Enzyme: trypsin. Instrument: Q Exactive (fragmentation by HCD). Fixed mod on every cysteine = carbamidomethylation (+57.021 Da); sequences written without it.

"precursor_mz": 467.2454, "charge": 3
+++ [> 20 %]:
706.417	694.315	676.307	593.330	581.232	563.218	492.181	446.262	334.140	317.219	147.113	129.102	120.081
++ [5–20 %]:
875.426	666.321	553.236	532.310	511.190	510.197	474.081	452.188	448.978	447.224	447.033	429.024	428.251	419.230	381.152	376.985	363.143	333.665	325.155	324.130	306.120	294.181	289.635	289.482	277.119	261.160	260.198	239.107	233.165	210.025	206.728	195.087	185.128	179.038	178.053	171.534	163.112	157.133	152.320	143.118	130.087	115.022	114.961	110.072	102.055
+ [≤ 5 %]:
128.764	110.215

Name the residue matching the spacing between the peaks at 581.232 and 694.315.
Measured gap 113.083 versus residue mass 113.084: a match to leucine or isoleucine (L/I).

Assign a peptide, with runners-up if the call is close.
EGHGEALLFEGIK, probability 99%

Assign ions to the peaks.
a1 at 102.055, imm H at 110.072, imm F at 120.081, y1-H2O at 129.102, y1-NH3 at 130.087, y1 at 147.113, internal AL-CO at 157.133, internal AL at 185.128, internal GH at 195.087, internal LF-CO at 233.165, y2 at 260.198, internal LF at 261.160, internal FE at 277.119, b3-H2O at 306.120, y3 at 317.219, b3 at 324.130, internal FEG at 334.140, b4-H2O at 363.143, b4 at 381.152, y4-H2O at 428.251, y4 at 446.262, internal LFEG at 447.224, b5-H2O at 492.181, b5 at 510.197, a6 at 553.236, b6-H2O at 563.218, b6 at 581.232, y5 at 593.330, a7 at 666.321, b7-H2O at 676.307, b7 at 694.315, y6 at 706.417

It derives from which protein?
Protein-arginine deiminase type-4 (PADI4, Q9UM07), residues 507 to 519.